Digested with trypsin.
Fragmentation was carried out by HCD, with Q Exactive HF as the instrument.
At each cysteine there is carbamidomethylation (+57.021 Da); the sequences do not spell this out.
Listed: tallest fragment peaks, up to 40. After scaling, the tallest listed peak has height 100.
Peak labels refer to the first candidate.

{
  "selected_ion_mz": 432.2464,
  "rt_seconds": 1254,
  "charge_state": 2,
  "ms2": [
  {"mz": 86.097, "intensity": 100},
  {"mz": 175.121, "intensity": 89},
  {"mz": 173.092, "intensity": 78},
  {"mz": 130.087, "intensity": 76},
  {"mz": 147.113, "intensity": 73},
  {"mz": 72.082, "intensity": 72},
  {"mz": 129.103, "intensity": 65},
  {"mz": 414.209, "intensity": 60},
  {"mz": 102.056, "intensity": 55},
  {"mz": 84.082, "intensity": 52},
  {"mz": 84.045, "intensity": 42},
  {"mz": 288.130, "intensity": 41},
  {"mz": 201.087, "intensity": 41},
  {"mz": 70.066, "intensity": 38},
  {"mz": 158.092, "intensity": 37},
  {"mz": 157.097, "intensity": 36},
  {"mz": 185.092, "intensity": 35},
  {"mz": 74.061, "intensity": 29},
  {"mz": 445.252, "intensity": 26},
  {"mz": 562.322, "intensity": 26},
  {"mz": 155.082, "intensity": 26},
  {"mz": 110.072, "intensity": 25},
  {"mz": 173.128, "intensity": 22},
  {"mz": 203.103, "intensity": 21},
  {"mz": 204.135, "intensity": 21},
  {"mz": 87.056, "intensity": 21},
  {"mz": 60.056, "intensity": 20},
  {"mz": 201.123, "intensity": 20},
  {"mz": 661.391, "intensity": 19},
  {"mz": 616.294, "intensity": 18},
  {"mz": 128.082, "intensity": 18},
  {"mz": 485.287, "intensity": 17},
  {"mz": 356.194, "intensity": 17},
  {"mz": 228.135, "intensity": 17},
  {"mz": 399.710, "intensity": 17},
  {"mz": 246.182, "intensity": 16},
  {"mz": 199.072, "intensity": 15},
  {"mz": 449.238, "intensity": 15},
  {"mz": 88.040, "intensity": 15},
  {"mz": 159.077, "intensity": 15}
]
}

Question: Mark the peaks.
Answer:
147.11 y1
449.24 y4
562.32 y5
661.39 y6
203.10 b2
129.10 y1-H2O
130.09 y1-NH3
185.09 b2-H2O
74.06 a1
72.08 V immonium
84.08 K-NH3 immonium
86.10 L/I immonium
87.06 N immonium

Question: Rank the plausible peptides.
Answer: TTVINTSK (0.98)